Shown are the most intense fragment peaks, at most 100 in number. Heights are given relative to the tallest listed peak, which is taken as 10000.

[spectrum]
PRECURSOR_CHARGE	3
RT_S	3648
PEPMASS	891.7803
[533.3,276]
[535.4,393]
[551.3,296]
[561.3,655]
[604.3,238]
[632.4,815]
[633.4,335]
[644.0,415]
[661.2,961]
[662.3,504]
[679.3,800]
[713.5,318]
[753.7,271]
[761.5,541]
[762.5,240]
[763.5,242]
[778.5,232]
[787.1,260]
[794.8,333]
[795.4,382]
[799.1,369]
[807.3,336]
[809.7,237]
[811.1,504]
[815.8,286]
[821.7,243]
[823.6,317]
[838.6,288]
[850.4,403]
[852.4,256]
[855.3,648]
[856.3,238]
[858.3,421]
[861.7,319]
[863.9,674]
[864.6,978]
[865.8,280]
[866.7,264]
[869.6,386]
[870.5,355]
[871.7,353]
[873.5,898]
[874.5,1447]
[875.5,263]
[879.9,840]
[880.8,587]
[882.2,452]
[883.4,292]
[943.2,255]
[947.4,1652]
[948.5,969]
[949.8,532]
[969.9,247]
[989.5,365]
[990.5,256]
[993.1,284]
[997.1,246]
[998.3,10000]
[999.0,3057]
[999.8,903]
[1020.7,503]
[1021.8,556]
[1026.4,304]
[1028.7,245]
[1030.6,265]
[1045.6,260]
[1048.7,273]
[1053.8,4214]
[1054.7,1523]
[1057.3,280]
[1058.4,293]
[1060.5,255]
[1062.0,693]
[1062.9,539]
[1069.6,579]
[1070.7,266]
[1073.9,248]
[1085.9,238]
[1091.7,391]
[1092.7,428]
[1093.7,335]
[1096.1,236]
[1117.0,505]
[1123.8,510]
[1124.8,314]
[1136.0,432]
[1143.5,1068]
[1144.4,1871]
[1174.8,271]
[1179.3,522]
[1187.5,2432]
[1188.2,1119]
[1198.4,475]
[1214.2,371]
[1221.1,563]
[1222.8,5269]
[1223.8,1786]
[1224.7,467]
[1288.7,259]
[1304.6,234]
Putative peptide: TQASYQPIPVYHNNIWEAPAFAR
Confidence: firm, 99%
PTMs: none
Molecular formula: C124H177N33O34
Calculated monoisotopic mass: 2672.3136 Da
Share of listed intensity explained: 36%
Neutral mass: 2672.319 Da
Order not fixed by the main ion series: T1-Q2, P7-H12, W16-E17, P19-R23
Marked peaks: 551.3 (b_5); 561.3 (y_5); 632.4 (y_6); 633.4 (y_6 iso1); 661.2 (b_6-H2O); 679.3 (b_6); 947.4 (y_8); 948.5 (y_8 iso1); 998.3 (y_17^2); 1060.5 (y_9); 1143.5 (y_19^2); 1187.5 (y_20^2); 1222.8 (y_21^2); 1288.7 (y_11)

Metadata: Experimental condition: run type: fraction series; organism: Methanosaeta and Candidatus Velamenicoccus archaeovorus (enrichment culture); material: cells; medium: methanogenic medium with limonene as carbon source; extract: 10 000 S pellet (10kS cells); fraction: gel slice 01. Proteins were subjected to digestion with trypsin. Acquired on LTQ Orbitrap Velos with CID. Fragment tolerance: 0.5 m/z.